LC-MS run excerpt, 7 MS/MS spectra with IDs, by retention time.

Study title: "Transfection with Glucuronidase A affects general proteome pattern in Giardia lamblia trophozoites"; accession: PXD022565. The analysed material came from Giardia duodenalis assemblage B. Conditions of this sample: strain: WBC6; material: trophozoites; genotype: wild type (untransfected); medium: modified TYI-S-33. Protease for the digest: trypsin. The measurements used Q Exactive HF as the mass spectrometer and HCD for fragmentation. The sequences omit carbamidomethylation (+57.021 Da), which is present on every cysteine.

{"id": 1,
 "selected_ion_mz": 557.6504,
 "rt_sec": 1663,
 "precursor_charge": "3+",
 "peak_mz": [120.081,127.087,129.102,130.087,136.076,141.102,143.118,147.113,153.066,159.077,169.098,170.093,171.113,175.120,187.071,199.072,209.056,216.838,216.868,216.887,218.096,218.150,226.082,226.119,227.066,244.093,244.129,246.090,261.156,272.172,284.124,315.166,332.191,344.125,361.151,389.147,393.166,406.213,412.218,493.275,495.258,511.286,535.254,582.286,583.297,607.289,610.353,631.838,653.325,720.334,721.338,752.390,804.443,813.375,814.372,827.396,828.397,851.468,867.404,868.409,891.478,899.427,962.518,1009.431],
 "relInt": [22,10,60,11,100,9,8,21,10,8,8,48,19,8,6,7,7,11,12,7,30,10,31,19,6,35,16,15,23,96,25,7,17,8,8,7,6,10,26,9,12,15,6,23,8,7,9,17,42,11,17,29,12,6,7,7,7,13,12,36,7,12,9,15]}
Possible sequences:
1) VAVAAPTVASPPAVHQR | 0.90
Share of listed intensity explained: 6%
Ions assigned: y1 (175.12) | y7 (804.44) | y8 (891.48) | y9 (962.52) | b2 (171.11) | b7 (610.35) | a2 (143.12)

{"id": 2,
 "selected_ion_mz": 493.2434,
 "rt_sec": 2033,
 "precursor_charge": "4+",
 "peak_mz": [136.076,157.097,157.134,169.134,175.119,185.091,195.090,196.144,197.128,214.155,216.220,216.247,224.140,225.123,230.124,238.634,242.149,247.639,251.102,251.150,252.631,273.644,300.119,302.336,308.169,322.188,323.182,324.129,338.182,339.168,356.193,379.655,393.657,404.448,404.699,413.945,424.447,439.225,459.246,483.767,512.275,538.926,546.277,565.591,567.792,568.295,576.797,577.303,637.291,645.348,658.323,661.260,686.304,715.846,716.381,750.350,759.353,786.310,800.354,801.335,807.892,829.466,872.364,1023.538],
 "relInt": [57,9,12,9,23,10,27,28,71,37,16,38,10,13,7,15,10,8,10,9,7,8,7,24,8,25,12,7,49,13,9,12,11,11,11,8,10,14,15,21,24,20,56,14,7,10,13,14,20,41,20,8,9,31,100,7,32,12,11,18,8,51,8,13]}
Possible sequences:
1) QINPSDYEGHLAVSHFR | 0.99
Share of listed intensity explained: 71% | Species: Giardia duodenalis
Ions assigned: y1 (175.12) | y2 (322.19) | y3 (459.25) | y3²⁺ (230.12) | y4 (546.28) | y4²⁺ (273.64) | y5 (645.35) | y5²⁺ (323.18) | y6 (716.38) | y7 (829.47) | y8²⁺ (483.77) | y9 (1023.54) | y9²⁺ (512.28) | y10²⁺ (576.80) | y11²⁺ (658.32) | y11³⁺ (439.23) | y12²⁺ (715.85) | y13²⁺ (759.35) | y14²⁺ (807.89) | y14³⁺ (538.93) | y14⁴⁺ (404.45) | b2 (242.15) | b3 (356.19) | y10-H2O²⁺ (567.79) | y10-NH3²⁺ (568.30) | y13-H2O²⁺ (750.35) | b2-H2O (224.14) | b2-NH3 (225.12) | b3-H2O (338.18) | b3-NH3 (339.17) | b6-H2O (637.29) | b7-H2O (800.35) | b7-NH3 (801.34) | a2 (214.16) | internal-PS-CO (157.10) | internal-PS (185.09) | internal-HL (251.15) | internal-PSD (300.12) | internal-GHL (308.17) | internal-EGH (324.13) | Y immonium (136.08) | y14⁴⁺+i (404.70) | y10²⁺+i (577.30)

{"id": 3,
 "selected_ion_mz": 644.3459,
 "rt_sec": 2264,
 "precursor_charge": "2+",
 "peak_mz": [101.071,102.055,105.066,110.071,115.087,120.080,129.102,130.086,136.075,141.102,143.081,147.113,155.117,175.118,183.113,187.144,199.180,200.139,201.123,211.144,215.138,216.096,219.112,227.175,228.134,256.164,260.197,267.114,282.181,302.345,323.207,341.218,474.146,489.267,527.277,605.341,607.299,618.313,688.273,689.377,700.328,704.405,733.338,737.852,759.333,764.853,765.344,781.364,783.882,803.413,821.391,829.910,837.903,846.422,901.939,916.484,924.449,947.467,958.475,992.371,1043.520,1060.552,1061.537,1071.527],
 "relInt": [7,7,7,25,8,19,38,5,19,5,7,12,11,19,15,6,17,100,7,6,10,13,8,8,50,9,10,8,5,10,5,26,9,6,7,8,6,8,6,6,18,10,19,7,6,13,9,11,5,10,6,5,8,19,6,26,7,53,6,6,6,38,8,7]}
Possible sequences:
1) NLLTLDENDIK | 0.99
Share of listed intensity explained: 52%
Ions assigned: y1 (147.11) | y2 (260.20) | y4 (489.27) | y5 (618.31) | y6 (733.34) | y7 (846.42) | y8 (947.47) | y9 (1060.55) | b2 (228.13) | b3 (341.22) | y1-H2O (129.10) | y1-NH3 (130.09) | y9-NH3 (1043.52) | b3-H2O (323.21) | a2 (200.14) | internal-LT-CO (187.14) | internal-LL-CO (199.18) | internal-LT (215.14) | internal-LL (227.18) | internal-DEND (474.15) | E immonium (102.06)

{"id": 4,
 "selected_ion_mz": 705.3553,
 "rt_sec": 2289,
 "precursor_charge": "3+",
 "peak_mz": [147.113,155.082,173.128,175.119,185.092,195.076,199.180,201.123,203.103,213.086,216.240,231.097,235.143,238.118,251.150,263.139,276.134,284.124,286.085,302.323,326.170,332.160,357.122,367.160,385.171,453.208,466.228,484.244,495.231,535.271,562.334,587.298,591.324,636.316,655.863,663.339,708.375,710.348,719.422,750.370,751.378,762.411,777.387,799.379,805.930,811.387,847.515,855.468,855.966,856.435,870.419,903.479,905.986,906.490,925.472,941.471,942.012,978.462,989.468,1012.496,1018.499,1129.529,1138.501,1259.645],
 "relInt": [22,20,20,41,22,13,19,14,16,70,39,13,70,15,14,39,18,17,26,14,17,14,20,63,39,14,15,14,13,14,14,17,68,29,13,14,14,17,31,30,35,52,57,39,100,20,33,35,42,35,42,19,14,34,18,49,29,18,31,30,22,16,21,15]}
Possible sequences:
1) LHSDPLNPDLAAAYTSATEK | 0.90
Share of listed intensity explained: 24%
Ions assigned: y1 (147.11) | y5 (535.27) | y6 (636.32) | y7 (799.38) | y8 (870.42) | y9 (941.47) | y10 (1012.50) | b2 (251.15) | b4 (453.21) | b6 (663.34) | b7 (777.39) | b9 (989.47) | b9²⁺ (495.23) | b11²⁺ (587.30) | b8-H2O (856.44) | internal-DPL (326.17)

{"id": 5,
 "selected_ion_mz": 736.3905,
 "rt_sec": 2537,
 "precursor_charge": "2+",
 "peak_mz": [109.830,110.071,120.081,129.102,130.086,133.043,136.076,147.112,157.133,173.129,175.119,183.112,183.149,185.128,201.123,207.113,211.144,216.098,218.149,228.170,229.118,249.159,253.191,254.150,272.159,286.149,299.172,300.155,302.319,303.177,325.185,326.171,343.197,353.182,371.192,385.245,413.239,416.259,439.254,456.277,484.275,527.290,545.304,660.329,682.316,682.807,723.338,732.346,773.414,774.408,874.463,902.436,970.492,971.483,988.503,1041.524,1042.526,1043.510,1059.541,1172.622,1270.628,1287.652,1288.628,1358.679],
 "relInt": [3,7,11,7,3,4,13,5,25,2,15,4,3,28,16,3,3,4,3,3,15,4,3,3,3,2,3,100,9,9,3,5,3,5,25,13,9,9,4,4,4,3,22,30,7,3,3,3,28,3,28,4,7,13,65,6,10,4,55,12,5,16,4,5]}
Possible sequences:
1) IADLANTIDELQR | 0.99
Share of listed intensity explained: 80%
Ions assigned: y1 (175.12) | y2 (303.18) | y3 (416.26) | y4 (545.30) | y5 (660.33) | y6 (773.41) | y7 (874.46) | y8 (988.50) | y9 (1059.54) | y10 (1172.62) | y11 (1287.65) | y12 (1358.68) | b2 (185.13) | b3 (300.16) | b4 (413.24) | b5 (484.28) | y2-NH3 (286.15) | y4-H2O (527.29) | y8-H2O (970.49) | y8-NH3 (971.48) | y9-H2O (1041.52) | y11-NH3 (1270.63) | a2 (157.13) | a3 (272.16) | a4 (385.25) | a5 (456.28) | internal-DL-CO (201.12) | internal-NT (216.10) | internal-DL (229.12) | internal-LAN (299.17) | internal-ELQ-H2O (353.18) | internal-ELQ (371.19)

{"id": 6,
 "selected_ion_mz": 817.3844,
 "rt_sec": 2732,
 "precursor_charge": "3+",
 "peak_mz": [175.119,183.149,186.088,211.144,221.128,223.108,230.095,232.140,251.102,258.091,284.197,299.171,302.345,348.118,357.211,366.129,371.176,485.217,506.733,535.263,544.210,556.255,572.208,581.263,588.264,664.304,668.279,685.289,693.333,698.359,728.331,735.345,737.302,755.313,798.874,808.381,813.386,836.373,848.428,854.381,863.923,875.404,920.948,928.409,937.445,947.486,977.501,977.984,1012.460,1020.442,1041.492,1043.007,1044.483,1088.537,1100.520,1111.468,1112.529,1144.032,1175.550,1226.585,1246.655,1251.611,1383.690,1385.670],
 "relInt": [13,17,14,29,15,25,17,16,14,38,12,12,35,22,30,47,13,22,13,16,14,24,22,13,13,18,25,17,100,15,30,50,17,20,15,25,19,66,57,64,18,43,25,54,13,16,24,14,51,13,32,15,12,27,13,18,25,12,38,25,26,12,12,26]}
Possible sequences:
1) YSDMLNAANSHADLVIAESAAMR | 0.99
Share of listed intensity explained: 28%
Ions assigned: y1 (175.12) | y5 (535.26) | y6 (664.30) | y7 (735.35) | y8 (848.43) | y9 (947.49) | y12 (1246.66) | y13 (1383.69) | y17²⁺ (863.92) | y18²⁺ (920.95) | y19²⁺ (977.50) | y20²⁺ (1043.01) | y21²⁺ (1100.52) | y22²⁺ (1144.03) | b2 (251.10) | b3 (366.13) | b3-H2O (348.12) | a2 (223.11) | internal-VIA (284.20) | internal-LNA (299.17)

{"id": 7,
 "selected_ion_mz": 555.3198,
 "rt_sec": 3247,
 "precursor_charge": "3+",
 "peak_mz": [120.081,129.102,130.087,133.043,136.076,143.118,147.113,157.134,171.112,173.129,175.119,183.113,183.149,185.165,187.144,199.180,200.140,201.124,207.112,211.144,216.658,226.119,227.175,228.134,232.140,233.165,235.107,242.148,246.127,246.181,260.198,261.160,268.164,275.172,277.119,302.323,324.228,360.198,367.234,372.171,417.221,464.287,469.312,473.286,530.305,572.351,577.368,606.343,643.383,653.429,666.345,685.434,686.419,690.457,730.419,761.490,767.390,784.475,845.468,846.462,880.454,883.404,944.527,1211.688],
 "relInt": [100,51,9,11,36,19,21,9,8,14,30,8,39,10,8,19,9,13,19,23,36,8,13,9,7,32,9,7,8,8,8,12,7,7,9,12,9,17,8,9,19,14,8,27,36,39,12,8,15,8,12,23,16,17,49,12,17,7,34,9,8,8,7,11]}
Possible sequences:
1) KQVIIAMLTDYLGAK | 0.95
Share of listed intensity explained: 28% | Species: Giardia duodenalis
Ions assigned: y1 (147.11) | y3 (275.17) | y6 (666.35) | y7 (767.39) | b4 (469.31) | b6 (653.43) | b7 (784.48) | y1-H2O (129.10) | y1-NH3 (130.09) | y2-H2O (200.14) | y2-NH3 (201.12) | b2-H2O²⁺ (120.08) | internal-LGA (242.15) | Y immonium (136.08)
Looks chimeric with: FLTSQGPATALLFAVK [z=3] - y2 (246.18) | b2 (261.16) | y4 (464.29) | y5 (577.37) | y6 (690.46) | y7 (761.49)